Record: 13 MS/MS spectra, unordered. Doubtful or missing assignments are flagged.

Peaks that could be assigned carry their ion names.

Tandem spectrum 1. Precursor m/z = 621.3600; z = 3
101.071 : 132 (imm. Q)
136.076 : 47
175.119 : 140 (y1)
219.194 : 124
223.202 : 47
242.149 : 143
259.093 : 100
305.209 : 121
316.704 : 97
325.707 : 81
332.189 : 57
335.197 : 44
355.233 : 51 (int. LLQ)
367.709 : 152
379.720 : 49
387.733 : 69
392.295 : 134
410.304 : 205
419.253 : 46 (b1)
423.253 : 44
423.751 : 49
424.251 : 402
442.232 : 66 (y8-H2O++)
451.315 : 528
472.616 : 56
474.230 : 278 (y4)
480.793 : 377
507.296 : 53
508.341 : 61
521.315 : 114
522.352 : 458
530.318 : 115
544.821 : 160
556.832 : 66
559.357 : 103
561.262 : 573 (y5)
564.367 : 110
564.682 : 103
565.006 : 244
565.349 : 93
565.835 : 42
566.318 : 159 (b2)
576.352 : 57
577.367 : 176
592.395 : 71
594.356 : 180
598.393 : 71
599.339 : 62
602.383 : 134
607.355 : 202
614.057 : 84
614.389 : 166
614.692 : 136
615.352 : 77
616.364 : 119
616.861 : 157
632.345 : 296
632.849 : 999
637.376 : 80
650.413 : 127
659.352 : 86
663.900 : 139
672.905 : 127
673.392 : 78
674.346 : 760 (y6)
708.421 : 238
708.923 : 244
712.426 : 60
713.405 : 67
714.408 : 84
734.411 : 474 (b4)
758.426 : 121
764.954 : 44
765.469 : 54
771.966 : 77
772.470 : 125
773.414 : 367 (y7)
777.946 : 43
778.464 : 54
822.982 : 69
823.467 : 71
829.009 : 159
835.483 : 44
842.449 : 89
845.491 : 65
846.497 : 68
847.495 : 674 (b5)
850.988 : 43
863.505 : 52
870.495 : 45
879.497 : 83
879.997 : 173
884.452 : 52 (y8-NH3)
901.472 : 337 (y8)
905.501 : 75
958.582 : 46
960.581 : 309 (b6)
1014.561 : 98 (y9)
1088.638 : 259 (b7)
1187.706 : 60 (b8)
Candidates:
1. [iTRAQ8plex]-NFPALLQVLSPSDR isolated at M+1 | almost certain
Modified residues: an iTRAQ 8-plex tag on the N-terminus

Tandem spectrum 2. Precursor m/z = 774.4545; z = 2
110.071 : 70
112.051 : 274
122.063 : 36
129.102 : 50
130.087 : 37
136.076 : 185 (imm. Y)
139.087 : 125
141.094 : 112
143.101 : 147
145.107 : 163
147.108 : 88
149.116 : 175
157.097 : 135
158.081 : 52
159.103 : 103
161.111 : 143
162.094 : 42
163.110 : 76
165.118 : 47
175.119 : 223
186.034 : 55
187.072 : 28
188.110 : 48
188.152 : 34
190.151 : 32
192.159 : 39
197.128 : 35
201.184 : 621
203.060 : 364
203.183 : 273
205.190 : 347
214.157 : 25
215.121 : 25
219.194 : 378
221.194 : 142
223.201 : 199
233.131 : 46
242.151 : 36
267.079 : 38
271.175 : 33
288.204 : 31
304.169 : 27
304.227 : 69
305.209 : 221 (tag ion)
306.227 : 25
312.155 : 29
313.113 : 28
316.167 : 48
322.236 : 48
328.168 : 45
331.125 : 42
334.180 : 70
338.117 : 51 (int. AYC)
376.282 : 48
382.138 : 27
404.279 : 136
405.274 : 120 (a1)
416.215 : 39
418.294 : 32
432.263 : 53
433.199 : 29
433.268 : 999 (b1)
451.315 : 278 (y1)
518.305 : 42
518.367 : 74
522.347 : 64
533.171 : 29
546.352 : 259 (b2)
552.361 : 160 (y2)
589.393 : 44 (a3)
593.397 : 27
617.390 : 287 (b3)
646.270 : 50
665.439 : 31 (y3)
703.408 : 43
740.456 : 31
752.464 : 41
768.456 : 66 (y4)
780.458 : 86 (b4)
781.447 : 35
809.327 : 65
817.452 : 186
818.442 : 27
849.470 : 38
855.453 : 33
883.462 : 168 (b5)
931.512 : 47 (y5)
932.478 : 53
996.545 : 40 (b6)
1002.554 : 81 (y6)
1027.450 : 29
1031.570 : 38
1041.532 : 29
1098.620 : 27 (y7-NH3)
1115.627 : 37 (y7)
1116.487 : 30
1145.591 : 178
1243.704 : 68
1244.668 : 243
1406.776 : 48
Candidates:
1. [iTRAQ8plex]-QIAYCITK[iTRAQ8plex] | almost certain
Modified residues: an iTRAQ 8-plex tag on the N-terminus and an iTRAQ 8-plex tag on K8; Mass error: -3.8 ppm

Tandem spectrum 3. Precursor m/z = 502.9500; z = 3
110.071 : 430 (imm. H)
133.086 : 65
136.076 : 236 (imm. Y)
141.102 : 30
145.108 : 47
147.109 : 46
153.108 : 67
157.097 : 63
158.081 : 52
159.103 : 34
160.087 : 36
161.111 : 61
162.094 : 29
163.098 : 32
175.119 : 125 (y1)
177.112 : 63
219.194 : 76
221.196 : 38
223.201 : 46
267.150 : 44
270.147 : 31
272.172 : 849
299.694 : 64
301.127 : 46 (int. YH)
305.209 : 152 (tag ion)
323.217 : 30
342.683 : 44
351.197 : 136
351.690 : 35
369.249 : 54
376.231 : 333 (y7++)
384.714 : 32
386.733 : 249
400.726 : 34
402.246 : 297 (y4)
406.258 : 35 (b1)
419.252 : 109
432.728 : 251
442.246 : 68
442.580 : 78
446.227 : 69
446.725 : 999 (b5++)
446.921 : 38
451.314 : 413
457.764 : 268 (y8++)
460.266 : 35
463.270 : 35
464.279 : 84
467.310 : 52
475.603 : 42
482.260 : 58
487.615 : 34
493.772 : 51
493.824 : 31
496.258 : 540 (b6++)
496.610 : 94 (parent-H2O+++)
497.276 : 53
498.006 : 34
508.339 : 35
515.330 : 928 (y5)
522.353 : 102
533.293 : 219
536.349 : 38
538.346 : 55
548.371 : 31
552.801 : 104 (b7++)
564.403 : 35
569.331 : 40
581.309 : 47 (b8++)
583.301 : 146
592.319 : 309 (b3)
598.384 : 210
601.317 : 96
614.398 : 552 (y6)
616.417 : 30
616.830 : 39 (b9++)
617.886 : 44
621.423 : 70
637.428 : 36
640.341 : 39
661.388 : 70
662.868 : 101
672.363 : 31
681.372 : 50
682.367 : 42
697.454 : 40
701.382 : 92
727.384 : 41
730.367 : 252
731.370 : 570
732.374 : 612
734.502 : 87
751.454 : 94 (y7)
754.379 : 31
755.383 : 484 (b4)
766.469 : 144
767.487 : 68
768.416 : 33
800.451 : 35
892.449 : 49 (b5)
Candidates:
1. [iTRAQ8plex]-TGEYHVIGAVR isolated at M+1 | almost certain
Modified residues: an iTRAQ 8-plex tag on the N-terminus

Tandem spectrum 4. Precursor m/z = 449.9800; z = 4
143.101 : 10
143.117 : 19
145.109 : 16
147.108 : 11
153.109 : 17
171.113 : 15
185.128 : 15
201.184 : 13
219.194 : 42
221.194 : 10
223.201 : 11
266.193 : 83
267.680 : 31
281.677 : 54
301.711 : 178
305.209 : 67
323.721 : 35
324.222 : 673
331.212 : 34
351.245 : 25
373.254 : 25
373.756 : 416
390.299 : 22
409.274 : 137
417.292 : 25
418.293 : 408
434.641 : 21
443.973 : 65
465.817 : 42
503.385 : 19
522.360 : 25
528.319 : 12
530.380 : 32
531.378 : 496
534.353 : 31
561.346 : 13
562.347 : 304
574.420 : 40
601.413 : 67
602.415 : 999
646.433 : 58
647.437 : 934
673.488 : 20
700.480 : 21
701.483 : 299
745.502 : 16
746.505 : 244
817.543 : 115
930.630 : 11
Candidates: no reliable match

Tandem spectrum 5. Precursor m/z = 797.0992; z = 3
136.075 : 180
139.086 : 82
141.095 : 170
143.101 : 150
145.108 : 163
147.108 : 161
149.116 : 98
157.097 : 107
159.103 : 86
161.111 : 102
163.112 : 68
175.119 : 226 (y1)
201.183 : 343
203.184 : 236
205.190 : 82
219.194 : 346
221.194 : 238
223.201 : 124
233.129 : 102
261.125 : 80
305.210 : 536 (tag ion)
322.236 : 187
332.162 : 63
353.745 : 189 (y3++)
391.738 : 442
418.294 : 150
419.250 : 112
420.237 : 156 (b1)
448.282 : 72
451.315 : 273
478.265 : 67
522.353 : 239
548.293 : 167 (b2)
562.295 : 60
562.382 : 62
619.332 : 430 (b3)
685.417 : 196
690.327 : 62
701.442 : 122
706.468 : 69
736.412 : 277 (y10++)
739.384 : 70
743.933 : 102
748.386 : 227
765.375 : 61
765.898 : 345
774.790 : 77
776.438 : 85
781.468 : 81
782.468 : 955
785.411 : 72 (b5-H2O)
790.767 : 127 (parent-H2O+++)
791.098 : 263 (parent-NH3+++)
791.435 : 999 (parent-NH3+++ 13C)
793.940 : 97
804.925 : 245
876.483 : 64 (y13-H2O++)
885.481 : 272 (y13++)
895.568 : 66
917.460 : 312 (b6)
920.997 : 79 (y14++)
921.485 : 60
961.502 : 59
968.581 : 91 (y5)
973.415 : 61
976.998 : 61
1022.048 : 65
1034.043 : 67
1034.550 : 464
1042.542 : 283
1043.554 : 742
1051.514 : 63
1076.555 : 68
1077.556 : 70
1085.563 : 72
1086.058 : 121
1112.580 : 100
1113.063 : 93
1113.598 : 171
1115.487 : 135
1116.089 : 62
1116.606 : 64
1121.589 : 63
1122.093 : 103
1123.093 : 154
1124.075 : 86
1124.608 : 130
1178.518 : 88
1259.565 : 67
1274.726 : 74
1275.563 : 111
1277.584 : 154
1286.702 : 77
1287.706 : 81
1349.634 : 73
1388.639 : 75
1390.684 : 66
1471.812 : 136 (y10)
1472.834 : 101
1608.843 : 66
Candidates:
1. [iTRAQ8plex]-N[Deamidated]QAPSNPTGTFFDVK[iTRAQ8plex]R isolated at M+1 | about even

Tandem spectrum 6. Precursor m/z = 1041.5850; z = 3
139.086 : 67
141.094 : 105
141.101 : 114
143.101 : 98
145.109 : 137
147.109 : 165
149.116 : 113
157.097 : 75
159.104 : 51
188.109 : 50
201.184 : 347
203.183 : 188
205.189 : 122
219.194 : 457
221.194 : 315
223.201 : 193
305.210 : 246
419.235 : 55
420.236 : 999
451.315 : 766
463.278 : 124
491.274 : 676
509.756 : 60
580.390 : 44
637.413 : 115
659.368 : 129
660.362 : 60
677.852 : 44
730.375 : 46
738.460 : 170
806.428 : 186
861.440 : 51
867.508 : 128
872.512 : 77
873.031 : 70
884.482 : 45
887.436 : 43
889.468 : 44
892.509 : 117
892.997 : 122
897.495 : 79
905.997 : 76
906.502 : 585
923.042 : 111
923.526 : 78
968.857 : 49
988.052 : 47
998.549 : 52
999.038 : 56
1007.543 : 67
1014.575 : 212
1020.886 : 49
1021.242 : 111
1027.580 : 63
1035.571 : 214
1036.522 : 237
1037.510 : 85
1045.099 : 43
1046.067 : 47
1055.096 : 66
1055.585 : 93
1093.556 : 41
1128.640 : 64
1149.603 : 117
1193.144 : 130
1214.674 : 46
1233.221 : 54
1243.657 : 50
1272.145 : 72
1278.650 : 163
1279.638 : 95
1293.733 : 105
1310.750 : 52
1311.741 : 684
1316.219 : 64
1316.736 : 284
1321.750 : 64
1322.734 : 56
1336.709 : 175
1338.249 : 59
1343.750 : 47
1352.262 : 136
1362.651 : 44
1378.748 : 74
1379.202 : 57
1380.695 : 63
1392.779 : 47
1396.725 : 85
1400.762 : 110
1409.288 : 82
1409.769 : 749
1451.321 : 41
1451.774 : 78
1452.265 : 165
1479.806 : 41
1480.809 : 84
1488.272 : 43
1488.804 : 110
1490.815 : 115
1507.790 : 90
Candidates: unidentified

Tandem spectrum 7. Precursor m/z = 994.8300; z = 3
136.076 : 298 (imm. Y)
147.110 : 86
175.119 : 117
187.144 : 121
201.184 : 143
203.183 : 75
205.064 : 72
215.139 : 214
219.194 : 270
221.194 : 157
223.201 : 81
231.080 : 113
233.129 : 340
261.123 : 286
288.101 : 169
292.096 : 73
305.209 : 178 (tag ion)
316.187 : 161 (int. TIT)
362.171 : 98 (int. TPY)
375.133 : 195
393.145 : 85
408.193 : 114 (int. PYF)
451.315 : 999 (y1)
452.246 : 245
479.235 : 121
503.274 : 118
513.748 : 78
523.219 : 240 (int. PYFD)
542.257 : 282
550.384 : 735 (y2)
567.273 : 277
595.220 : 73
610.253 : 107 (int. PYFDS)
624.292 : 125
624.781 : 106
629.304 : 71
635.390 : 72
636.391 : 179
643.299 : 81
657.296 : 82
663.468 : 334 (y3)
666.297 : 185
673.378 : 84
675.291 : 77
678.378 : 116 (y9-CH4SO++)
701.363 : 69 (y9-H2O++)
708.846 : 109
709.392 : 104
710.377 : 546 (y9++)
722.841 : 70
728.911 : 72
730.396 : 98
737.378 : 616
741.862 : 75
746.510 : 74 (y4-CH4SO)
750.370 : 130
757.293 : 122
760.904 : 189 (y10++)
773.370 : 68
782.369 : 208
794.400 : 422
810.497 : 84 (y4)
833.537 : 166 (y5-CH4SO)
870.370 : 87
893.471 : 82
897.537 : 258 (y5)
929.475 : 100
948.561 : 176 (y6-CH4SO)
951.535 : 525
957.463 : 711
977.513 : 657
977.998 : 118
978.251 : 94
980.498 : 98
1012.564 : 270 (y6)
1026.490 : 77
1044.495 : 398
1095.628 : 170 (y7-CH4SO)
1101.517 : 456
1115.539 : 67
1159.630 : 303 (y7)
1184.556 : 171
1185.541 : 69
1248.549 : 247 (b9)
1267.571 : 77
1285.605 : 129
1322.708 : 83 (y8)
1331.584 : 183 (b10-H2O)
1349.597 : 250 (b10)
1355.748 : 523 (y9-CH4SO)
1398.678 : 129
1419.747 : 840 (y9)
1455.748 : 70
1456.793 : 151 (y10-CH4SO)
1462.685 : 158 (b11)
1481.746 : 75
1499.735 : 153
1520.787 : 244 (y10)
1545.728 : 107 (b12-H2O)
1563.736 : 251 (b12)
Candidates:
1. [iTRAQ8plex]-M[Dioxidation]DGIGYSGMTITPYFDSM[Oxidation]IVK[iTRAQ8plex] | more likely than not
2. [iTRAQ8plex]-MDGIGYSGM[Dioxidation]TITPYFDSM[Oxidation]IVK[iTRAQ8plex] | less likely

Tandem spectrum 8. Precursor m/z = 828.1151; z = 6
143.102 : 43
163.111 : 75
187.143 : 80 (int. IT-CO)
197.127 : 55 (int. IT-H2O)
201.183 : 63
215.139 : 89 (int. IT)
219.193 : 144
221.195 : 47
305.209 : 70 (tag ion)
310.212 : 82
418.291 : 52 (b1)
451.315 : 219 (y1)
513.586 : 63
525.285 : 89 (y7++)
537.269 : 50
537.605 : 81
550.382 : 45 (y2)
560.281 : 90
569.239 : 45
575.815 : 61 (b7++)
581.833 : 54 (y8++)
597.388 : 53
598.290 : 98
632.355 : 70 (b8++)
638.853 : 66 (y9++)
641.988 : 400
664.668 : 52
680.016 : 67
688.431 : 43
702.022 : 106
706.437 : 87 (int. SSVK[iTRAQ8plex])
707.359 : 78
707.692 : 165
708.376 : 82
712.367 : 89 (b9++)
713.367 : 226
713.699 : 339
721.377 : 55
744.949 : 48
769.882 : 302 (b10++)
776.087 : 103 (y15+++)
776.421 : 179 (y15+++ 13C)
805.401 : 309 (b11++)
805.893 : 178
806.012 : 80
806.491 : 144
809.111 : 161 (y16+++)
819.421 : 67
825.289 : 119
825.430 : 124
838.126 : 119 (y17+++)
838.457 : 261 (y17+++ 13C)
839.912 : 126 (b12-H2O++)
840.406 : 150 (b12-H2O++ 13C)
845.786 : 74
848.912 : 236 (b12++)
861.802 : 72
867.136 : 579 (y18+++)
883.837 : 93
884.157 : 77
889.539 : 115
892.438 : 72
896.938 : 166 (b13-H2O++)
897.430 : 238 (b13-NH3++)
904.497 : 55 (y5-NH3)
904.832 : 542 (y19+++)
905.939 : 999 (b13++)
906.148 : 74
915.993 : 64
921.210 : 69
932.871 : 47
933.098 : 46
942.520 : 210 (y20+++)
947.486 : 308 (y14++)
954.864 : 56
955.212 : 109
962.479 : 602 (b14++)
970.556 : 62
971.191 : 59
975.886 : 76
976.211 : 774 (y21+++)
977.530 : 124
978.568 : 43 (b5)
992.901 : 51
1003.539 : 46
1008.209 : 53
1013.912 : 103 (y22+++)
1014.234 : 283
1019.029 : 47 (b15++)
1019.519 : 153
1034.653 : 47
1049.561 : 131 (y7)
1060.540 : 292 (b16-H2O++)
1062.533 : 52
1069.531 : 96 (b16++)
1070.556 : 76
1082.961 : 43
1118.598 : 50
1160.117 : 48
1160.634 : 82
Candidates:
1. [iTRAQ8plex]-LFLHYGDLC[Carbamidomethyl]DASNLITIISSVK[iTRAQ8plex]PDEIYNLGAM[Oxidation]SHVK[iTRAQ8plex] isolated at M+1 | highly likely
2. [iTRAQ8plex]-LFLHYGDLC[Carbamidomethyl]DASNLITIISSVK[iTRAQ8plex]PDEIYNLGAMSH[Oxidation]VK[iTRAQ8plex] isolated at M+1 | less likely
Modified residues: an iTRAQ 8-plex tag on the N-terminus, carbamidomethylation on C9, an iTRAQ 8-plex tag on K22, oxidation on M32 and an iTRAQ 8-plex tag on K36

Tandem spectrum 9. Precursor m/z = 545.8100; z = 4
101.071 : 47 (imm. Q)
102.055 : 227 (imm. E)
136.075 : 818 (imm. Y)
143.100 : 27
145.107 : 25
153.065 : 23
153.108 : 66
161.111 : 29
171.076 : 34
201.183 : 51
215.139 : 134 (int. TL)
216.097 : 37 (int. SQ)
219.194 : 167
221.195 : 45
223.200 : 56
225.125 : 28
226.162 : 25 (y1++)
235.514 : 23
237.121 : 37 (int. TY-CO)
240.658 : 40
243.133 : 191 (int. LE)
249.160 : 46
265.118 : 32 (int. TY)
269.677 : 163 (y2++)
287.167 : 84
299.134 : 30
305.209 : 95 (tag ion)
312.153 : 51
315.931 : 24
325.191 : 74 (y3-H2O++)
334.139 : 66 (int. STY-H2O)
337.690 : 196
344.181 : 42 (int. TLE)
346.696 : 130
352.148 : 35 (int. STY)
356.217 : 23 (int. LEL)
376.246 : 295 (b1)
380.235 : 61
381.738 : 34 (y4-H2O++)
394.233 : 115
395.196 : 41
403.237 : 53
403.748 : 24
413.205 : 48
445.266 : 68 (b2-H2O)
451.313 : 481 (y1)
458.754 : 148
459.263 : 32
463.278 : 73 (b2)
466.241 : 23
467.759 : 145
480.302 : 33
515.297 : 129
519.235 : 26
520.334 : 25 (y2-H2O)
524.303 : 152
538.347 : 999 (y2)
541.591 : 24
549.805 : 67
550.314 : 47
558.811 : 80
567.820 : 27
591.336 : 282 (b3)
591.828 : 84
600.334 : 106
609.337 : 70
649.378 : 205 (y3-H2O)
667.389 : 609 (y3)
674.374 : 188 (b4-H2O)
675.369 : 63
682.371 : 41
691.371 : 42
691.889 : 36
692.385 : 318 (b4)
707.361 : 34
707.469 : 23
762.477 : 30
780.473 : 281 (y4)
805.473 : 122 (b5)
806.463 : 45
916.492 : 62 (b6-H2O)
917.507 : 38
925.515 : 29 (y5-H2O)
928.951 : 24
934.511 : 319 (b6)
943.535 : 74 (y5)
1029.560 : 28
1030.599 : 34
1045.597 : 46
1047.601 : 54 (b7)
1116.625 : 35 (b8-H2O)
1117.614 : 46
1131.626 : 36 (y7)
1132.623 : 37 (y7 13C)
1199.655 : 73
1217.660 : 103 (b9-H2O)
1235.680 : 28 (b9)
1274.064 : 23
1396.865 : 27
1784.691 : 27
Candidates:
1. [iTRAQ8plex]-ASQTLELSTYLESK[iTRAQ8plex] isolated at M+2 | almost certain
Modified residues: an iTRAQ 8-plex tag on the N-terminus and an iTRAQ 8-plex tag on K14

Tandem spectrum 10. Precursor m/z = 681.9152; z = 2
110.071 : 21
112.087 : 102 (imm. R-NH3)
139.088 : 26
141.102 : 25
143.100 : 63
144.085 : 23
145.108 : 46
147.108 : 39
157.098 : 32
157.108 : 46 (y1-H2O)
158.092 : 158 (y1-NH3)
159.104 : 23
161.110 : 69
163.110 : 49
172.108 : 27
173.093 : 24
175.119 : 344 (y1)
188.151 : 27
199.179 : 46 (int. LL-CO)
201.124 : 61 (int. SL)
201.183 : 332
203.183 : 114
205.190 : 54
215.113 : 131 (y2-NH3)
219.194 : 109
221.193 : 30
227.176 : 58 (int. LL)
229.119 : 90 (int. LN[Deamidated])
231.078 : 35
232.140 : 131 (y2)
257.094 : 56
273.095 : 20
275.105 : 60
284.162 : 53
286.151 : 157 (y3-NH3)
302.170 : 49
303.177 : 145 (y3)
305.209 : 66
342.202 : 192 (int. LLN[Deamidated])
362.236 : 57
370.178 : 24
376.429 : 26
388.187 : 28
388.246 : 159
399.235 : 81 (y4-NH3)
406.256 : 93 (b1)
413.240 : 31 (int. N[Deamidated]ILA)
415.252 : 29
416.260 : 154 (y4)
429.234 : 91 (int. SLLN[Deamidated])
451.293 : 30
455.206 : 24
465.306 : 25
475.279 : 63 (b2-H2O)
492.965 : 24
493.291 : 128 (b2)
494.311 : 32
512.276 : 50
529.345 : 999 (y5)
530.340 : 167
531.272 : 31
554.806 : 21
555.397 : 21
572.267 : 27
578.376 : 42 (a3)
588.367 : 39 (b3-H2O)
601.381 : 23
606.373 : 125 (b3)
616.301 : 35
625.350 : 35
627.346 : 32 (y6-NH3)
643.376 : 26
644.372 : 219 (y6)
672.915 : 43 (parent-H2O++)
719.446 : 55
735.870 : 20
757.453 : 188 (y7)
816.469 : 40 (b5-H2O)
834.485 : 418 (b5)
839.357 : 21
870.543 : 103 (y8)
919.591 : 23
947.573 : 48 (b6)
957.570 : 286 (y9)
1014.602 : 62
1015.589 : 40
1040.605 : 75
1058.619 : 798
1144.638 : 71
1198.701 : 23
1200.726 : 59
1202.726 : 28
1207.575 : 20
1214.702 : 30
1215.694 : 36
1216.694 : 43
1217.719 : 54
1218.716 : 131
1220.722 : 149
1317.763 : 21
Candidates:
1. [iTRAQ8plex]-TSLLN[Deamidated]ILAGR | almost certain
Modified residues: an iTRAQ 8-plex tag on the N-terminus and deamidation on N5; Mass error: -2.0 ppm

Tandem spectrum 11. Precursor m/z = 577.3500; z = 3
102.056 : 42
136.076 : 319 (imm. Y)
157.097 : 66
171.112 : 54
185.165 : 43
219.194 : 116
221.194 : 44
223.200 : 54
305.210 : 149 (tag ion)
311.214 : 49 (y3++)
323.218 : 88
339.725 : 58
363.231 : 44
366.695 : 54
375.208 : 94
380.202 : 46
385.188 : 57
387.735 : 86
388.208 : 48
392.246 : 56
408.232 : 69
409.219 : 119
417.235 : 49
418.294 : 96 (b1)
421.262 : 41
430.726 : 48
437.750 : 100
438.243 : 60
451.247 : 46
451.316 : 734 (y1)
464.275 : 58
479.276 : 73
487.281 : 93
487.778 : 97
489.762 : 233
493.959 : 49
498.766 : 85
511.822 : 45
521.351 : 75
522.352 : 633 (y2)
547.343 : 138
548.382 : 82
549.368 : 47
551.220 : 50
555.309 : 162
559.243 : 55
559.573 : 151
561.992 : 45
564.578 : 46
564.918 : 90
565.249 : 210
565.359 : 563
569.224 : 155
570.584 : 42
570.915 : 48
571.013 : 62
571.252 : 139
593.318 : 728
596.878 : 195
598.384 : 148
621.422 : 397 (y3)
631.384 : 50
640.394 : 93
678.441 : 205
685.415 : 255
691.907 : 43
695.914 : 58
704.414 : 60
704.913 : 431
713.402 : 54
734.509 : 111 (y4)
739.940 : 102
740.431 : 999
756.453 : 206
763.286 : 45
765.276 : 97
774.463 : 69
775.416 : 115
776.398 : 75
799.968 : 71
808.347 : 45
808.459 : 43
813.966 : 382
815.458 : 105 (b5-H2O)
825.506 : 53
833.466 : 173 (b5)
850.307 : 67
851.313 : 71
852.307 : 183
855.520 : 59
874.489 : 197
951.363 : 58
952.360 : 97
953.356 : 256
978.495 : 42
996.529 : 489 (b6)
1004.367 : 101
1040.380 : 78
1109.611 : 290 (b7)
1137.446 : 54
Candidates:
1. [iTRAQ8plex]-LVNN[Deamidated]SYLVAK[iTRAQ8plex] | about even
2. [iTRAQ8plex]-LVN[Deamidated]NSYLVAK[iTRAQ8plex] | about even

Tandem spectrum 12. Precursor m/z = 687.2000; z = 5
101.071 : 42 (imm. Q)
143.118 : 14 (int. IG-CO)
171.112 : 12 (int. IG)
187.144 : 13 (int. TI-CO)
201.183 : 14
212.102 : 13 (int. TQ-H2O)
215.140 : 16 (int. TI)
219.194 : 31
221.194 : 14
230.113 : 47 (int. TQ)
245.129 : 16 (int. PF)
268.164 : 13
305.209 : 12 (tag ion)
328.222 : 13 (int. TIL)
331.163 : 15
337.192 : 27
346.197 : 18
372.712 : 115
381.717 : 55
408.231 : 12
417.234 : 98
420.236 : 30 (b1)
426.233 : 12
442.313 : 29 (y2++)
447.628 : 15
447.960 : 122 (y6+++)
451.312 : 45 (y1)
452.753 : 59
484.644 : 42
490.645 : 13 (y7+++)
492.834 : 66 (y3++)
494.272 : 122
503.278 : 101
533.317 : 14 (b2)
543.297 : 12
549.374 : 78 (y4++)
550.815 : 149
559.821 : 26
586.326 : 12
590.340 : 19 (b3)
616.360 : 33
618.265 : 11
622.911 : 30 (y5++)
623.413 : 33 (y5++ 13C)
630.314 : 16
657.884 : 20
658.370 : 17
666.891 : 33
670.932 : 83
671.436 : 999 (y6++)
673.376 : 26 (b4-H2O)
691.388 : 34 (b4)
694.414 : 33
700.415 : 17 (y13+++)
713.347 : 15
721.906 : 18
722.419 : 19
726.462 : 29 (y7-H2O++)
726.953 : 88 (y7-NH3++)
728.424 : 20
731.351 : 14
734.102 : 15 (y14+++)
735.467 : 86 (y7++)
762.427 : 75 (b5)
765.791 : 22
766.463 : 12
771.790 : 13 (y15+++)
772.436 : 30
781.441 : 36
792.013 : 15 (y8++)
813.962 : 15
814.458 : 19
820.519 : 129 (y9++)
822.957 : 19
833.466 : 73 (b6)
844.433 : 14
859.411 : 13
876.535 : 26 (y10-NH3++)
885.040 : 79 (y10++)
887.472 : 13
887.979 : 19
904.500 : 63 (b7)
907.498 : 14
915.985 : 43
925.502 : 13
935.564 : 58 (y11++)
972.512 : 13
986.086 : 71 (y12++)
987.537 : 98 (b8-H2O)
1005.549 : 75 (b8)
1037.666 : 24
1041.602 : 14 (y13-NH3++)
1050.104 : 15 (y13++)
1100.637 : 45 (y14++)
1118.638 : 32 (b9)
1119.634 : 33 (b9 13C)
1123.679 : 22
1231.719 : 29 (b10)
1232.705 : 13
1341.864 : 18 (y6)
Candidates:
1. [iTRAQ8plex]-DIGTAAATILTQTTEGLQPFLTK[iTRAQ8plex]K[iTRAQ8plex] isolated at M+1 | almost certain
Modified residues: an iTRAQ 8-plex tag on the N-terminus, an iTRAQ 8-plex tag on K23 and an iTRAQ 8-plex tag on K24

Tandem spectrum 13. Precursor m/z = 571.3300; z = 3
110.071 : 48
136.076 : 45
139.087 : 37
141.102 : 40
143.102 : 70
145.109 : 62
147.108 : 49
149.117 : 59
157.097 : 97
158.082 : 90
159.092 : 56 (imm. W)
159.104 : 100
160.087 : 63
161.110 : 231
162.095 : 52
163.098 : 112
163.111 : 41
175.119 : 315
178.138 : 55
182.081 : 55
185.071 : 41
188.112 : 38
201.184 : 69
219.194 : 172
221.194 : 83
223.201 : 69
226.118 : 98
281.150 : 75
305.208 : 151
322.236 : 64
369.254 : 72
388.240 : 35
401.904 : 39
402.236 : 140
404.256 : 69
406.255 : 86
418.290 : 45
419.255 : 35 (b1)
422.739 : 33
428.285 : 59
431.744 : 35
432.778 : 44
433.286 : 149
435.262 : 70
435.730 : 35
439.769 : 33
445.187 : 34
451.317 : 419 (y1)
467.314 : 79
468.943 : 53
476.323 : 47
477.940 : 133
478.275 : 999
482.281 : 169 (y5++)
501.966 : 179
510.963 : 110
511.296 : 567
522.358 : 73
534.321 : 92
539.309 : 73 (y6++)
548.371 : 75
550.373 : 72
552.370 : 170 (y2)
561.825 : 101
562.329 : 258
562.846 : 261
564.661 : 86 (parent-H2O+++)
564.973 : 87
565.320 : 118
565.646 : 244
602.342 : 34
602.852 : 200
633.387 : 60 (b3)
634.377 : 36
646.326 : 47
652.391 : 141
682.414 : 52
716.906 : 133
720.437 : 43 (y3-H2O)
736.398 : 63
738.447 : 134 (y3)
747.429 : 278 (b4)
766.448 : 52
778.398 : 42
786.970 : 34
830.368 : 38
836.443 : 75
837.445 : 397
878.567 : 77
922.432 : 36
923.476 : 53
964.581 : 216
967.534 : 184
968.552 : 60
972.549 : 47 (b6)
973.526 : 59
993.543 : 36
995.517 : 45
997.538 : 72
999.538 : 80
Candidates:
1. [iTRAQ8plex]-NTLNPQWTK[iTRAQ8plex] isolated at M+2 | more likely than not

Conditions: Organism: Phaeodactylum tricornutum. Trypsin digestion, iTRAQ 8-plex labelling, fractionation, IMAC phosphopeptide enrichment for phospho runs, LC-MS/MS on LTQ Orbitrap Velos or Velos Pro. Digestion protease: trypsin. Acquisition instrument: LTQ Orbitrap Velos.